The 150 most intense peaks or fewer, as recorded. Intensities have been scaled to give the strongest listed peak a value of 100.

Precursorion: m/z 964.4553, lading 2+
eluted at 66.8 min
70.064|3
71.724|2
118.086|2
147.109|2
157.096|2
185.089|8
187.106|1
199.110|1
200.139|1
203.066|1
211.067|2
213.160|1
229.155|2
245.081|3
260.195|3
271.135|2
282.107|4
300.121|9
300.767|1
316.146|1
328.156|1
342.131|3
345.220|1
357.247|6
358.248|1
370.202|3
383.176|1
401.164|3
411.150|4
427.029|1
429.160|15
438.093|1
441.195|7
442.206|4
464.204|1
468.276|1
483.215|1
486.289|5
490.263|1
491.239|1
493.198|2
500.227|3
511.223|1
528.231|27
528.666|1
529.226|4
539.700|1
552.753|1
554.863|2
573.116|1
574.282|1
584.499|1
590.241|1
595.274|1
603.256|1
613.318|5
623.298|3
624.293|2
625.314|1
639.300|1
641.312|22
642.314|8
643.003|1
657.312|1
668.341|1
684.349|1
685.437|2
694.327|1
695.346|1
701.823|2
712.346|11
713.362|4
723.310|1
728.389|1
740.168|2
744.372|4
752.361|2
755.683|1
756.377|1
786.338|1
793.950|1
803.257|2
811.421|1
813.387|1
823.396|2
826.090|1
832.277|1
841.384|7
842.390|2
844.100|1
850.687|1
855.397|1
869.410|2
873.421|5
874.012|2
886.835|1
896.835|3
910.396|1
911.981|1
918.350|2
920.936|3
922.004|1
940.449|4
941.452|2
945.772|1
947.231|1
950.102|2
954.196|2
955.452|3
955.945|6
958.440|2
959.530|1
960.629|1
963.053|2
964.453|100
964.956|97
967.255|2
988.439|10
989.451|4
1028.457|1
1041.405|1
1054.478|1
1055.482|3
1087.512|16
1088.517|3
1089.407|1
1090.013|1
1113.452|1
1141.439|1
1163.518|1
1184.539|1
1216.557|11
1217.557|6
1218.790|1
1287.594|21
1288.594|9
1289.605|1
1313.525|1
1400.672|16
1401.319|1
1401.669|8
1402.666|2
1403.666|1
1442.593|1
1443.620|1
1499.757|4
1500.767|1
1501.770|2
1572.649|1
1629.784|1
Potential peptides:
  SPDEVIAEVDEEEEPIK 0.99
Modified residues: none; Molecular formula: C82H130N18O35; Theoretical neutral mass: 1926.8946 Da; Share of listed intensity explained: 78%; Bonds covered: 14 of 16; Stretches of unproven order: I16-K17
Annotated peaks: 260.195 -> y2; 357.247 -> y3; 486.289 -> y4; 744.372 -> y6; 873.421 -> y7; 988.439 -> y8; 1087.512 -> y9; 1216.557 -> y10; 1287.594 -> y11; 1400.672 -> y12; 1499.757 -> y13; 920.936 -> y16^2; 185.089 -> b2; 300.121 -> b3; 429.160 -> b4; 528.231 -> b5; 641.312 -> b6; 712.346 -> b7; 841.384 -> b8; 940.449 -> b9; 1055.482 -> b10; 1184.539 -> b11; 1442.593 -> b13; 468.276 -> y4-H2O; 855.397 -> y7-H2O; 282.107 -> b3-H2O; 411.150 -> b4-H2O; 623.298 -> b6-H2O; 694.327 -> b7-H2O; 157.096 -> a2; 401.164 -> a4; 613.318 -> a6; 684.349 -> a7; 955.452 -> precursor-H2O^2; 955.945 -> precursor-NH3^2; 964.453 -> precursor^2; 213.160 -> int. VI; 342.131 -> int. PDE; 441.195 -> int. PDEV; 625.314 -> int. PDEVIA; 70.064 -> imm P; 358.248 -> y3 13C; 642.314 -> b6 13C; 842.390 -> b8 13C; 941.452 -> b9 13C; 964.956 -> precursor^2 13C; 989.451 -> y8 13C; 1088.517 -> y9 13C; 1217.557 -> y10 13C; 1288.594 -> y11 13C; 1289.605 -> y11 13C2; 1401.669 -> y12 13C; 1402.666 -> y12 13C2; 1403.666 -> y12 13C3; 1500.767 -> y13 13C

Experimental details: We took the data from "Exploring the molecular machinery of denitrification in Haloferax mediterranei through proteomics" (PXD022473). The sample was taken from Haloferax mediterranei ATCC 33500. Sample details: strain: R-4 (ATCC 33500); material: membrane fraction (detergent micelles); genotype: wild type; treatment: anaerobic with 50 mM nitrate (denitrifying); time: 6 days anaerobic incubation; medium: 20% salt water with 0.5% yeast extract; extract: Triton X-100 solubilised membrane proteins; method: reversed-phase peptide LC, positive ESI QTOF, Auto MS/MS. Proteins were proteolysed with trypsin. Dissociation method: CID.